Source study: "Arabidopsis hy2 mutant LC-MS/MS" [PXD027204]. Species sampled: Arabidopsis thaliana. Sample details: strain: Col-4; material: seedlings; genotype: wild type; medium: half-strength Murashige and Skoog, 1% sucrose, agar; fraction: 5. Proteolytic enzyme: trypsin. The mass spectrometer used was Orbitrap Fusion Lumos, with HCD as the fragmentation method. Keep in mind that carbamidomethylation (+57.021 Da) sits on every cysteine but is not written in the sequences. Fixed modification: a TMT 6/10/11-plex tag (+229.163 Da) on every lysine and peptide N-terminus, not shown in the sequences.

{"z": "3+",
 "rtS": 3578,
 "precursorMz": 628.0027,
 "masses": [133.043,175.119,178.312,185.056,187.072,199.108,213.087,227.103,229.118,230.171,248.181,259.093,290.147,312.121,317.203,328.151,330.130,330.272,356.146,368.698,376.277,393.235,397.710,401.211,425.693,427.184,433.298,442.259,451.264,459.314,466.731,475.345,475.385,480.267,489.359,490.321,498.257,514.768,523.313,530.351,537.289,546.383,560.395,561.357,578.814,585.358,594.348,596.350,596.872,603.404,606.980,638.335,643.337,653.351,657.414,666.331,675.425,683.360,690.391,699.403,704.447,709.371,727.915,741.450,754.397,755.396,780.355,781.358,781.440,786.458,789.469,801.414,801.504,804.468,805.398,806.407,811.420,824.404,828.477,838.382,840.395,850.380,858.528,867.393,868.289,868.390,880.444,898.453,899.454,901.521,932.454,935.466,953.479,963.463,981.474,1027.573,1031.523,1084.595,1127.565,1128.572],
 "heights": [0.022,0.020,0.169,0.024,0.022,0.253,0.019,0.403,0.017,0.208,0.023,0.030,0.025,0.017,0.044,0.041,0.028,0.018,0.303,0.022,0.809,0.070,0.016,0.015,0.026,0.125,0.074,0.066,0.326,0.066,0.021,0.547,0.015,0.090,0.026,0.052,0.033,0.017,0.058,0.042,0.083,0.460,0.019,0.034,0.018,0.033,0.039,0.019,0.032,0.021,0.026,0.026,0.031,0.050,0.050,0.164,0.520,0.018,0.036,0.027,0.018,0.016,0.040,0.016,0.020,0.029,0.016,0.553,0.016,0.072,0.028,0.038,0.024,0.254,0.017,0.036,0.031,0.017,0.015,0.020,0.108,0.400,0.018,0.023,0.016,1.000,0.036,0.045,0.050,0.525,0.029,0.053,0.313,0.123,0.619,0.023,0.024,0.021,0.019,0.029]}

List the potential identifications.
SYGEDSLPEEAVK - confident

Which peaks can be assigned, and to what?
187.072: GE internal, 199.108: PE-CO internal, 227.103: PE internal, 230.171: cleaved tag, 259.093: EE internal, 312.121: EEA-H2O internal, 317.203: b1, 330.130: EEA internal, 356.146: PEE internal, 376.277: y1, 427.184: PEEA internal, 442.259: y6-H2O²⁺, 451.264: y6²⁺, 475.345: y2, 480.267: b2, 537.289: b3, 546.383: y3, 638.335: a4, 657.414: y4-H2O, 666.331: b4, 675.425: y4, 781.358: b5, 786.458: y5-H2O, 804.468: y5, 840.395: a6, 850.380: b6-H2O, 868.390: b6, 901.521: y6, 953.479: a7, 963.463: b7-H2O, 981.474: b7
Looks chimeric with: YPYTGSLDCAM(ox)K/3 at m/z 627.32, with 523.313: y2, 594.348: y3, 653.351: b3, 754.397: b4, 811.420: b5, 898.453: b6